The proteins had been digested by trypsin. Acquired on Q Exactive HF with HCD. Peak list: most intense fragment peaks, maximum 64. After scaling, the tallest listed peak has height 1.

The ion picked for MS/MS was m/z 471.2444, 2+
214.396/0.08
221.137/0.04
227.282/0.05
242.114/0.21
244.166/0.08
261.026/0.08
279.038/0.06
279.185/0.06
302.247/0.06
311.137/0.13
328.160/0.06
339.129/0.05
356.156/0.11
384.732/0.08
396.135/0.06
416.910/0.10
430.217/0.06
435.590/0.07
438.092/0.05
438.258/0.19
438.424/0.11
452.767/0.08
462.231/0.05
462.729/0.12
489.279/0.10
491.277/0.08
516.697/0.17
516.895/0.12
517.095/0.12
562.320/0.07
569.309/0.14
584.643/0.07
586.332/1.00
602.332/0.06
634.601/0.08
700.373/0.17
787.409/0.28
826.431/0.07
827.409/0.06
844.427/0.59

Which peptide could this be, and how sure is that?
PGSNPNK(+72.02)R, probability 90%

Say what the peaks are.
{"242.114": "b3", "328.160": "a4", "339.129": "b4-NH3", "356.156": "b4", "462.729": "parent-NH3^2", "489.279": "y3", "569.309": "y4-NH3", "586.332": "y4", "700.373": "y5", "787.409": "y6", "827.409": "y7-NH3", "844.427": "y7"}

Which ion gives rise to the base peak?
What appears at m/z 586.332 is y4, namely the last 4 residues (PNKR), charge 1+.

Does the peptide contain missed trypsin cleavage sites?
Count: 0.

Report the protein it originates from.
Heterogeneous nuclear ribonucleoprotein L (HNRNPL, P14866), residues 296 to 303.